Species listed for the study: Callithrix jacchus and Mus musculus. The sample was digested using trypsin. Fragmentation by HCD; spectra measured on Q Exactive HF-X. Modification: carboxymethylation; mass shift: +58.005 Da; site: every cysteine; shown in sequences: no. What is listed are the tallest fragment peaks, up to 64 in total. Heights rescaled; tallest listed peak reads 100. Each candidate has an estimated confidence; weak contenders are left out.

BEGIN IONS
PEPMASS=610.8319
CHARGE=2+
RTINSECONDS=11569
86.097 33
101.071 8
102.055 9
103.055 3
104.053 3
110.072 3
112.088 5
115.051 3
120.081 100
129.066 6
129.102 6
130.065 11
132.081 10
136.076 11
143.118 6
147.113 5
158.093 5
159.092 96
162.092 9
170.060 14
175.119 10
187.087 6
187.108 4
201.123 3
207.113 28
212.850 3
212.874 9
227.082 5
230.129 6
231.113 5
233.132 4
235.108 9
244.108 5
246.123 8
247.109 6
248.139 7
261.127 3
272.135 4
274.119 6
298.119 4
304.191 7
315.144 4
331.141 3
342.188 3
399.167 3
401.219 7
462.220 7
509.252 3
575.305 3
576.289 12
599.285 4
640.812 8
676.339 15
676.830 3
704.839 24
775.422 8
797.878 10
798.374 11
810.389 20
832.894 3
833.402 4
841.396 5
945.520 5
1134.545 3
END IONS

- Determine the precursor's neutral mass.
  Multiplying (m/z − 1.00728) by 2 gives a neutral mass of 1219.649 Da.

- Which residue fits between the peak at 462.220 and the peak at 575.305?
  They sit 113.085 apart, and that matches leucine or isoleucine (L/I) (residue mass 113.084).

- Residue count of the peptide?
  Residue count: 11.

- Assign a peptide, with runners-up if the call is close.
  QFGIVTIGEEK (99%)

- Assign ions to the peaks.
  {"120.081": "imm F", "86.097": "imm L/I", "102.055": "imm E", "101.071": "a1", "775.422": "y7", "248.139": "a2", "462.220": "y4", "129.102": "y1-18", "147.113": "y1", "315.144": "b3-18", "575.305": "y5"}

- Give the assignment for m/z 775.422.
  Ion y7 is the peak at m/z 775.422: the last 7 residues (VTIGEEK), charge 1+.